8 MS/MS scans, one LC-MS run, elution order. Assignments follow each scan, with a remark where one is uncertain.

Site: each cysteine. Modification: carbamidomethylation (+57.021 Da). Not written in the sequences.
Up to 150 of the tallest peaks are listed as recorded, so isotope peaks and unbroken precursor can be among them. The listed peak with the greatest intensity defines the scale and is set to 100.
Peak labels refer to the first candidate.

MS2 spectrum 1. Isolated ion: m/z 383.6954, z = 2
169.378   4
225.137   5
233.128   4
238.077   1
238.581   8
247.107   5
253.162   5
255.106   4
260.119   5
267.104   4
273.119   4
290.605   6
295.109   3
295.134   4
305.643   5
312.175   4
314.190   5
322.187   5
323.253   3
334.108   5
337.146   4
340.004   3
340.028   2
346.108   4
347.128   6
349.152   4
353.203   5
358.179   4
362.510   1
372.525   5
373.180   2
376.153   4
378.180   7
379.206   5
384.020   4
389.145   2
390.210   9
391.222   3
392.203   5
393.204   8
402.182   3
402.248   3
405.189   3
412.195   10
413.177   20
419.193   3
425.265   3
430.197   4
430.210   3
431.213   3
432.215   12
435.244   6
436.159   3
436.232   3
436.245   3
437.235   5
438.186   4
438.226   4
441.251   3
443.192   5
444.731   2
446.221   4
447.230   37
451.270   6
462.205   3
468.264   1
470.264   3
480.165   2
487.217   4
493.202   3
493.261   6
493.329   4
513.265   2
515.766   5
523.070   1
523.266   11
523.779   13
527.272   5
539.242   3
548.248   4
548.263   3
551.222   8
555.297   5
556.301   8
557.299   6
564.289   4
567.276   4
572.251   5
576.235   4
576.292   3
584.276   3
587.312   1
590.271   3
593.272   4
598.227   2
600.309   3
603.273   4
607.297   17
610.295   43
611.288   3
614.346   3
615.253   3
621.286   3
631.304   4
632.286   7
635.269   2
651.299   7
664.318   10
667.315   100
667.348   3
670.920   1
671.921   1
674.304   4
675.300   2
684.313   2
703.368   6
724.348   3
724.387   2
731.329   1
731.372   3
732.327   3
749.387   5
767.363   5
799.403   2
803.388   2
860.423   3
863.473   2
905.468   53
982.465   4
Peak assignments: 390.210 = y3+, 447.230 = y4+, 610.295 = y5+, 667.315 = y6+, 373.180 = y3-NH3+, 430.210 = y4-NH3+, 593.272 = y5-NH3+, 255.106 = GQS-H2O internal, 273.119 = GQS internal, 349.152 = YGQ internal
Likeliest peptide: VGYGQSR
Estimated confidence: likely
Also possible: none

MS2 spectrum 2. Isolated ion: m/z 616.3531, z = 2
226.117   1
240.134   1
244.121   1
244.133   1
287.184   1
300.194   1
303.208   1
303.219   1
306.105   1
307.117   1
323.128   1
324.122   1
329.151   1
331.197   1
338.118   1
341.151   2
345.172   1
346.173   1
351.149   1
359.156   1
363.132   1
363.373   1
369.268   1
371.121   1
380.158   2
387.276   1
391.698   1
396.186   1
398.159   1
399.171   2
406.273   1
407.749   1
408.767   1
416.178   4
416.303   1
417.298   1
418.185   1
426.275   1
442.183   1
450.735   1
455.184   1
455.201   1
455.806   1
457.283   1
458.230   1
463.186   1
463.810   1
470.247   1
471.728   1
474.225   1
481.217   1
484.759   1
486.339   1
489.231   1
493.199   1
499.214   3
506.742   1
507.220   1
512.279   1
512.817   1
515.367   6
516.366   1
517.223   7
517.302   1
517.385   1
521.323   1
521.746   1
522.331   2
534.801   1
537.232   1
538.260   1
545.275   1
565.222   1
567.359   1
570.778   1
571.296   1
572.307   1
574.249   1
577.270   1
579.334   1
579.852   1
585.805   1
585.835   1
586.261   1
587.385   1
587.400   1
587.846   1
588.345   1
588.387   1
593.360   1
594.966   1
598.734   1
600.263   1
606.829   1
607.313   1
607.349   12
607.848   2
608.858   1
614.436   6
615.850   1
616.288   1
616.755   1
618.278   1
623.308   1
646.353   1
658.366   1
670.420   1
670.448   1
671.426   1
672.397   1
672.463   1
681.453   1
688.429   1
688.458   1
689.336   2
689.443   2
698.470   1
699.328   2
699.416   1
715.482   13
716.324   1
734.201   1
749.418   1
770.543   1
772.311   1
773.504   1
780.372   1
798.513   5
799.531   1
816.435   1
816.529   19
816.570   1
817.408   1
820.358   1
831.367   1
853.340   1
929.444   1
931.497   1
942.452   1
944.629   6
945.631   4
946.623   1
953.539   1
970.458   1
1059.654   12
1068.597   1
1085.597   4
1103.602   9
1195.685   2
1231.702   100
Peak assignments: 416.303 = y3+, 515.367 = y4+, 614.436 = y5+, 715.482 = y6+, 816.529 = y7+, 408.767 = y7++, 944.629 = y8+, 1059.654 = y9+, 587.846 = y10++, 416.178 = b4+, 517.223 = b5+, 618.278 = b6+, 1085.597 = b10+, 798.513 = y7-H2O+, 463.810 = y8-H2O++, 521.323 = y9-H2O++, 579.334 = y10-NH3++, 499.214 = b5-H2O+, 600.263 = b6-H2O+, 699.328 = b7-H2O+, 489.231 = a5+, 607.349 = precursor-H2O++, 1231.702 = precursor+, 300.194 = TVV internal, 331.197 = KTT internal, 359.156 = DDK internal, 516.366 = y4+ isotope, 588.345 = y10++ isotope, 607.848 = precursor-H2O++ isotope, 945.631 = y8+ isotope
Likeliest peptide: GDDKTTVVLRK
Estimated confidence: toss-up
Also possible: DGDKTTVVLRK [long shot]
Another sequence also explains some of the peaks.

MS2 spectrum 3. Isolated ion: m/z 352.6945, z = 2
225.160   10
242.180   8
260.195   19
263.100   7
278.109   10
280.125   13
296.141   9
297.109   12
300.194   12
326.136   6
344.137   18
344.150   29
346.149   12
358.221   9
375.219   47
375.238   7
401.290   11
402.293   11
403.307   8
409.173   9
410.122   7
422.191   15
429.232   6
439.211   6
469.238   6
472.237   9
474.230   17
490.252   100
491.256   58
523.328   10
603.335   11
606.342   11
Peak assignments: -
Likeliest peptide: none found

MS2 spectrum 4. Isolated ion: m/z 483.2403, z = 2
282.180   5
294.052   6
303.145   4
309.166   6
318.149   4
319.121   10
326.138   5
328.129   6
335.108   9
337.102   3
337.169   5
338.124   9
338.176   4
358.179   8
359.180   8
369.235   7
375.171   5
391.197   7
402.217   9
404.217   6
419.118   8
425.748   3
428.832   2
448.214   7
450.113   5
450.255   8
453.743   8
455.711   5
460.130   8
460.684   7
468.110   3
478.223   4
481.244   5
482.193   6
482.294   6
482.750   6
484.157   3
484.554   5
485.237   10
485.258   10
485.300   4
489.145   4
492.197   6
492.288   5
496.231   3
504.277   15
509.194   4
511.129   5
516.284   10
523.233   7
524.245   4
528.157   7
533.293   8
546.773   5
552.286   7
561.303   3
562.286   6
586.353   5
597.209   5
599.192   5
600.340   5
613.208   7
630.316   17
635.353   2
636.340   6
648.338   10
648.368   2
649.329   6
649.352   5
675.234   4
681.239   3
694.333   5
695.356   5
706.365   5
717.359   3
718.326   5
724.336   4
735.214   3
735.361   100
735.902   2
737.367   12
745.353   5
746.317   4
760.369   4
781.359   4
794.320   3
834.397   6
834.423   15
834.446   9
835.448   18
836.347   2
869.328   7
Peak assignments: -
Likeliest peptide: unidentified

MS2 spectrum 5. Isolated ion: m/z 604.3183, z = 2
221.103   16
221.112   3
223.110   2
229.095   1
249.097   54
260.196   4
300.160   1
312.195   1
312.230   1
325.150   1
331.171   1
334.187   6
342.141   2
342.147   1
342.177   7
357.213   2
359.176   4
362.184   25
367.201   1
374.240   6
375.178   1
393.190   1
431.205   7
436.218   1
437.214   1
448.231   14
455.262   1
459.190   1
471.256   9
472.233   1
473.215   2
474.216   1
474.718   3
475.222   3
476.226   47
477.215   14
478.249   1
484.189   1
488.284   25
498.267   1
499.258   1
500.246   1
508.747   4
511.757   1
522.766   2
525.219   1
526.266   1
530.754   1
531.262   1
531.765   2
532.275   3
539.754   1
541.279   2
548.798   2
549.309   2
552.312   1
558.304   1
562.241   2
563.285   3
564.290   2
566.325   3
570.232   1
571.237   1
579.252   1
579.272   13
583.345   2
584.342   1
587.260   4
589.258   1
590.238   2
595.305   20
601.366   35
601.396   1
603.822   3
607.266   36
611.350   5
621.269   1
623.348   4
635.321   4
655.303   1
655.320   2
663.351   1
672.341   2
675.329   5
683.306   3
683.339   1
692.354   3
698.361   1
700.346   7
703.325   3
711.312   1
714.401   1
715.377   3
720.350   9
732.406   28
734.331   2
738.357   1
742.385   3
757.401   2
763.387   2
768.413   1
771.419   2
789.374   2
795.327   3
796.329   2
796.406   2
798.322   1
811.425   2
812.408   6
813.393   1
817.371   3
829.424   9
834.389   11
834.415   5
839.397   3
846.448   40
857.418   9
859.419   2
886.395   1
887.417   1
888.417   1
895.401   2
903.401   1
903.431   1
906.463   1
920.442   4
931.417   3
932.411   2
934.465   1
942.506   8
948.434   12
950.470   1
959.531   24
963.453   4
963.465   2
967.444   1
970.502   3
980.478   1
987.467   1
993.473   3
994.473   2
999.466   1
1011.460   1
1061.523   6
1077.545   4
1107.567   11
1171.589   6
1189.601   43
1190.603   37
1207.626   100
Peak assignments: -
Likeliest peptide: no reliable match

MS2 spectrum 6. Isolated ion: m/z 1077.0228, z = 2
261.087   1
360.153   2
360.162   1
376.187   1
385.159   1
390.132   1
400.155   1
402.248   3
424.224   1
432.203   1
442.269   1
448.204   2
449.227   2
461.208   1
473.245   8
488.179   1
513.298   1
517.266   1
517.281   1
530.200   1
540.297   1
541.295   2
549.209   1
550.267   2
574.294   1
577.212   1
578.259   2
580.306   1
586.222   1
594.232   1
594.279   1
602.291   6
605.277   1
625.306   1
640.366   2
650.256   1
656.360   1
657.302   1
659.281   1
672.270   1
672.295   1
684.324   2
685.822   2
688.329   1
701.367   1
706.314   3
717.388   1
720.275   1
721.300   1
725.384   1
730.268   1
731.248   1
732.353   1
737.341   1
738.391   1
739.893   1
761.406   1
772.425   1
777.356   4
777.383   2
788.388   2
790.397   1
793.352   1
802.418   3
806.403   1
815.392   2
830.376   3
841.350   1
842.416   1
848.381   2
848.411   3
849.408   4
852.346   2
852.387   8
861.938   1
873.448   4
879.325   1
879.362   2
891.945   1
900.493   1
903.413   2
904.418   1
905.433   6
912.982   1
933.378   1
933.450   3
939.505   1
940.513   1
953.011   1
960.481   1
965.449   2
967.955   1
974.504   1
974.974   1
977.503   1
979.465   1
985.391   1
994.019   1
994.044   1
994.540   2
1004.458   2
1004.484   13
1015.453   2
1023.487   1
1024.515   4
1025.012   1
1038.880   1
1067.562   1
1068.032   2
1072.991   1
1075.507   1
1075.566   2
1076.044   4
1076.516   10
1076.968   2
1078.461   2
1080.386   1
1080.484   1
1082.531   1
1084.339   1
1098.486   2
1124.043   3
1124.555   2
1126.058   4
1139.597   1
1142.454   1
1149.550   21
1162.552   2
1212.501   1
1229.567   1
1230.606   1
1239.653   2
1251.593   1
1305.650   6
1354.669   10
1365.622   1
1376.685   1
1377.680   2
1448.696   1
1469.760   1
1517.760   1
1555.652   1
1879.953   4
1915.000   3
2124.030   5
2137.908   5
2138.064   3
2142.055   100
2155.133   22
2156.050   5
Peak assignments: -
Likeliest peptide: unassigned

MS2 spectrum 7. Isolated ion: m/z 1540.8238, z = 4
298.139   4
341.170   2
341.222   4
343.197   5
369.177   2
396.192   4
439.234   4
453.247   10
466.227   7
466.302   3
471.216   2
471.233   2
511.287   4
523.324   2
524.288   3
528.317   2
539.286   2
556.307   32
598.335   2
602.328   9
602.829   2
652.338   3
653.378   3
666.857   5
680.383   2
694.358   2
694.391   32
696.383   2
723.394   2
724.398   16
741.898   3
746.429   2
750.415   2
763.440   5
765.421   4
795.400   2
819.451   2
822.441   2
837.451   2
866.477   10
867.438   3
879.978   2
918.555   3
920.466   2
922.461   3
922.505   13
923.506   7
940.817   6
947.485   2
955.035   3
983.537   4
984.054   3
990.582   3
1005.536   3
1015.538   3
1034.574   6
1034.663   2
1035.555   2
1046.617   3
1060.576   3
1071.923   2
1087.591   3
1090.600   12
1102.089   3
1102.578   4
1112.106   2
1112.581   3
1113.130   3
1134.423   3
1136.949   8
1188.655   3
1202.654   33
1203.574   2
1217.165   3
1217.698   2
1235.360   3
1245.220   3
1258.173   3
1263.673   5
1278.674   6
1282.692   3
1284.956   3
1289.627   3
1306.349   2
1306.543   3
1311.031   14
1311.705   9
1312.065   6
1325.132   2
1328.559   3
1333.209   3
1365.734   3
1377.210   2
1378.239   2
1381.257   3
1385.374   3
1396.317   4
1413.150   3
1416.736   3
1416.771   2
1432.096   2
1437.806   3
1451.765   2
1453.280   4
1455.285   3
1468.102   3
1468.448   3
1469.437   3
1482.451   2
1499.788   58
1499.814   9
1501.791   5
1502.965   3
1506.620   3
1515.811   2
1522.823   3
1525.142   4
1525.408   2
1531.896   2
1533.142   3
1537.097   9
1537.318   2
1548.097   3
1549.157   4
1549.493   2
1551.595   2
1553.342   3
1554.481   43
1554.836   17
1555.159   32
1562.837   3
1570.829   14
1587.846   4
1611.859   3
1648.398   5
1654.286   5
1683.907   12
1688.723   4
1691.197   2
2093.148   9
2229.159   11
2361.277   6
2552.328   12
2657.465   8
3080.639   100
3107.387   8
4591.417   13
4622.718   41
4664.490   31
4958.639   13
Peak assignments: -
Likeliest peptide: unknown

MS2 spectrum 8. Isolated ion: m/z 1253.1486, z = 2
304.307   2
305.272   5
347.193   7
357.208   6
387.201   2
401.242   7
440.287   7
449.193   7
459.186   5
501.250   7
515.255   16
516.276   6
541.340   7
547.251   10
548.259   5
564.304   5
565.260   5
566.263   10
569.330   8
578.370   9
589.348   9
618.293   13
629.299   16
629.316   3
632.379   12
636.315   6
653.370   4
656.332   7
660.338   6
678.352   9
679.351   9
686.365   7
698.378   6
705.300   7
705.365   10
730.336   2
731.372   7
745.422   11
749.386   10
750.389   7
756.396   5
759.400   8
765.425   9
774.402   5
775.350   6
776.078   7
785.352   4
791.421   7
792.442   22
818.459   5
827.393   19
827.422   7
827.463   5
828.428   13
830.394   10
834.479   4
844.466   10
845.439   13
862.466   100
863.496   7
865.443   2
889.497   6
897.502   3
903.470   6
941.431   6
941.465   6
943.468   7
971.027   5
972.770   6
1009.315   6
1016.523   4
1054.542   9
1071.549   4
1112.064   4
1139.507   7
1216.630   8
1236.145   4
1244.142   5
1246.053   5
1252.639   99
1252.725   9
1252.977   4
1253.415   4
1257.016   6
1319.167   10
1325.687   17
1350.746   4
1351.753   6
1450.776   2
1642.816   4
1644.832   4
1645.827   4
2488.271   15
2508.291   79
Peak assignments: -
Likeliest peptide: no peptide assigned
Some peaks fit a peptide that may have been co-isolated: NYSTVLLAPGYGLTLNPTNPDQR (2+, m/z 1252.64): 515.255 = y4+, 565.260 = b5+, 629.299 = y5+, 862.466 = b8+, 1325.687 = y12+, 1642.816 = y15+

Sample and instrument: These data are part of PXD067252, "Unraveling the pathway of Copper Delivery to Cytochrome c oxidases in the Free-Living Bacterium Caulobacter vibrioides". The sample was obtained from Caulobacter vibrioides NA1000. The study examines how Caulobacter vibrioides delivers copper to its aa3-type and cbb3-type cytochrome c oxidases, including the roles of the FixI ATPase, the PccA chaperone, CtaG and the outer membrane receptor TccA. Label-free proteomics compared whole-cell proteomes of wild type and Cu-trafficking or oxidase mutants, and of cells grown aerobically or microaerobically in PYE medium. Proteolytic enzyme: trypsin. MS instrument: timsTOF Pro.